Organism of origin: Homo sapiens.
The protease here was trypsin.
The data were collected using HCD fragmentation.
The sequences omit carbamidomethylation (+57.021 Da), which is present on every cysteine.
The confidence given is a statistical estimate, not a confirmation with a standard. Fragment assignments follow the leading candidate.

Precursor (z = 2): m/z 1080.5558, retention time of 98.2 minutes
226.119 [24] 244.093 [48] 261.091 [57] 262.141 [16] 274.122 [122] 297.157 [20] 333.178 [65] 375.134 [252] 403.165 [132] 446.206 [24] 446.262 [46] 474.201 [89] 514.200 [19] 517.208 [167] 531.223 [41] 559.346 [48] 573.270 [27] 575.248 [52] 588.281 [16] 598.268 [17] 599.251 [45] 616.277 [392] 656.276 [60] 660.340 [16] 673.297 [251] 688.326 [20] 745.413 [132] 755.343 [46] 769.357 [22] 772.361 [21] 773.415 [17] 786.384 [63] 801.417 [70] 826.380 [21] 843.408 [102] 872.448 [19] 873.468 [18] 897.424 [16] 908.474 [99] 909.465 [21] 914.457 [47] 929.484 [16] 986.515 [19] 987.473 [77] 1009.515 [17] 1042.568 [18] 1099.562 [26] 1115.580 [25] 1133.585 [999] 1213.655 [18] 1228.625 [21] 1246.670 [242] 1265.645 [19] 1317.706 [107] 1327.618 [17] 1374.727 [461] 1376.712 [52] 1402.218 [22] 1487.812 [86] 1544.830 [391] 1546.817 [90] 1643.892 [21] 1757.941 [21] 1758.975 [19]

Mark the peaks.
262.141 is y2+ +DK; 333.178 is y3+ +A; 446.262 is y4+ +L; 559.346 is y5+ +L; 745.413 is y7+ +GE; 908.474 is y8+ +Y; 1133.585 is y10+ +PQ; 1246.670 is y11+ +L; 1317.706 is y12+ +A; 1374.727 is y13+ +G; 1487.812 is y14+ +L; 1544.830 is y15+ +G; 1643.892 is y16+ +V; 1757.941 is y17+ +N; 1009.515 is y19++ +ME; 274.122 is b2+ +[Carbamyl]-VM; 403.165 is b3+ +E; 517.208 is b4+ +N; 616.277 is b5+ +V; 673.297 is b6+ +G; 786.384 is b7+ +L; 843.408 is b8+ +G; 1115.580 is y10-H2O+; 598.268 is b5-H2O+; 599.251 is b5-NH3+; 656.276 is b6-NH3+; 769.357 is b7-NH3+; 826.380 is b8-NH3+; 897.424 is b9-NH3+; 588.281 is a5+; 226.119 is internal-PQ; 244.093 is internal-EN; 261.091 is internal-ME; 375.134 is internal-MEN; 446.206 is internal-PQYG; 474.201 is internal-MENV; 575.248 is internal-PQYGE; 688.326 is internal-PQYGEL

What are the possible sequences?
[Carbamyl]-VMENVGLGALPQYGELLADK
P(correct): 99%